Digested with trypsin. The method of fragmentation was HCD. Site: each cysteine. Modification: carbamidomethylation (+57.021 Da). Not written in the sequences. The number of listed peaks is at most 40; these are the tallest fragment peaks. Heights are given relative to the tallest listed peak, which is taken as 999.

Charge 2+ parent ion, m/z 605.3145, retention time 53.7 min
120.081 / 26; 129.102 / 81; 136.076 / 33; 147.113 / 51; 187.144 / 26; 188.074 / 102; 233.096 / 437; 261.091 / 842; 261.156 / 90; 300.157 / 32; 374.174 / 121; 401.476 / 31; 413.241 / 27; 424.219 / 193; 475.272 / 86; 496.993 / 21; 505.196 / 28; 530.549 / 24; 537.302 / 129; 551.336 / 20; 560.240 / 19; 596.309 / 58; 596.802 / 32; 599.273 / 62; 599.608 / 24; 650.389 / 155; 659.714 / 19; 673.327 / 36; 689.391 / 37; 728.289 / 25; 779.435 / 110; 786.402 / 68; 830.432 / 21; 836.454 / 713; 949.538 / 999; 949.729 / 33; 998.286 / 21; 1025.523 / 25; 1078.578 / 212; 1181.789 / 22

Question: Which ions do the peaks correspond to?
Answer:
y8: 949.538
b2: 261.091
y7: 836.454
a2: 233.096
y9: 1078.578
y3: 424.219
y5: 650.389
y4: 537.302
b3: 374.174
y6: 779.435
y2: 261.156
y8 2+: 475.272
y1-H2O: 129.102
b7: 786.402
precursor-H2O 2+: 596.309
y1: 147.113
b6: 673.327
imm(Y): 136.076
precursor-NH3 2+: 596.802
int ELG: 300.157
int LGEL: 413.241
b5: 560.240

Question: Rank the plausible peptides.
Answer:
1. MELGELLYNK [99%]

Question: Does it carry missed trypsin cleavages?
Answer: None present.